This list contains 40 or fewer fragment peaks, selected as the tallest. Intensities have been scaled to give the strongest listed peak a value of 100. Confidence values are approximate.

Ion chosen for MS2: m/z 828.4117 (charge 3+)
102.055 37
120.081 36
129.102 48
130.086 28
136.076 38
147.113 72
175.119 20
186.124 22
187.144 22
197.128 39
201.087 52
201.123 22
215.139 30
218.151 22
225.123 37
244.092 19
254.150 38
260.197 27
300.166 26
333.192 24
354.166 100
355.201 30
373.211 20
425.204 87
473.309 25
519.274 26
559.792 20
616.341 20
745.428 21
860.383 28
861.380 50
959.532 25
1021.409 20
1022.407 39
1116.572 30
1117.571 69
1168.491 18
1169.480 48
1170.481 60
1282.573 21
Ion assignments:
- y1, 147.11
- y2, 260.20
- y4, 473.31
- y8, 959.53
- b1, 186.12
- b2, 300.17
- b13, 1282.57
- y1-H2O, 129.10
- y1-NH3, 130.09
- immonium E, 102.06
Potential peptides:
  [+57.0215]-KNPGVGNGDDEAAELMQQVNVLK (40%)
  none of these (60%)
Observed mass: 2482.213 Da

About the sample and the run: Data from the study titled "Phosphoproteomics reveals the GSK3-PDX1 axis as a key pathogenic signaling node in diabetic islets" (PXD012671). Species listed for the study: Homo sapiens and Mus musculus. Sample conditions: material: pancreatic islets. Digest: trypsin. Spectra were recorded on Q Exactive using HCD fragmentation.